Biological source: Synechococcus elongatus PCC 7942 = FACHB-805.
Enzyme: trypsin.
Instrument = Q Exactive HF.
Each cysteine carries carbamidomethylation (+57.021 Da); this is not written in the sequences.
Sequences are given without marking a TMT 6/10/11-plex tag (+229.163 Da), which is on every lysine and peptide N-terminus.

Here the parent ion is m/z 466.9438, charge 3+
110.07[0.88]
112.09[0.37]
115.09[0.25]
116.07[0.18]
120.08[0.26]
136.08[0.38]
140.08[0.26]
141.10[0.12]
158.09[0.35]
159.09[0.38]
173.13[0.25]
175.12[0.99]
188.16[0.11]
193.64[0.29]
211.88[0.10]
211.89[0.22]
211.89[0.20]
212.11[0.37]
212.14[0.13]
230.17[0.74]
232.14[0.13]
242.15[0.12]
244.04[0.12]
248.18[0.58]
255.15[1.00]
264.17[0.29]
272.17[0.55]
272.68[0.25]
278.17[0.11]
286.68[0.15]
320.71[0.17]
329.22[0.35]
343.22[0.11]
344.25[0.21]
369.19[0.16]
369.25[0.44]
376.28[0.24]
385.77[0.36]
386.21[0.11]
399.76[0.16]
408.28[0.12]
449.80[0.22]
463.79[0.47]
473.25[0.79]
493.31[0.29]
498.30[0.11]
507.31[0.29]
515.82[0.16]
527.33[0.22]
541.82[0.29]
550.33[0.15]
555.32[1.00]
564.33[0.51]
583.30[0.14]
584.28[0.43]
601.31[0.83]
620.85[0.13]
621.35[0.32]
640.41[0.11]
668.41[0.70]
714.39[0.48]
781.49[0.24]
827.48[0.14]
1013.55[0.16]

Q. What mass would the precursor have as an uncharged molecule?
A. 1397.810 Da, the result of (m/z minus 1.00728) times 3.

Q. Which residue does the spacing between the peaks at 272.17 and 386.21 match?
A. Spacing 114.04 -> asparagine (N), residue mass 114.04.

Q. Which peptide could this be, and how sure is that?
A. {"RWLLQSNPR": "firm"}

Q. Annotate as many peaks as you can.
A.
m/z 555.32: b2-NH3
m/z 255.15: y2-NH3
m/z 175.12: y1
m/z 601.31: y5
m/z 473.25: y4
m/z 230.17: tag ion
m/z 668.41: b3-NH3
m/z 272.17: y2
m/z 564.33: b7++
m/z 714.39: y6
m/z 463.79: b5++
m/z 584.28: y5-NH3
m/z 159.09: Imm-W
m/z 112.09: Imm-R-NH3
m/z 158.09: y1-NH3
m/z 193.64: b1++
m/z 507.31: b6++
m/z 781.49: b4-NH3
m/z 399.76: b4++
m/z 1013.55: y8
m/z 369.19: y3-NH3
m/z 286.68: b2++
m/z 827.48: y7
m/z 583.30: y5-H2O
m/z 242.15: int(LQ)
m/z 343.22: b3++
m/z 498.30: b6-H2O++
m/z 386.21: y3
m/z 278.17: b2-NH3++

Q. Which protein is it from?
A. Alpha-1,4 glucan phosphorylase (Synpcc7942_0244, Q31RP3), residues 496 to 504; the same sequence is also encoded elsewhere (other genes: 1).

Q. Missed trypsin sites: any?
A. Cleavage did not occur after R1; the total is 1.

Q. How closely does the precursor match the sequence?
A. From the calculated m/z, 466.9438, an error of +0.1 ppm follows.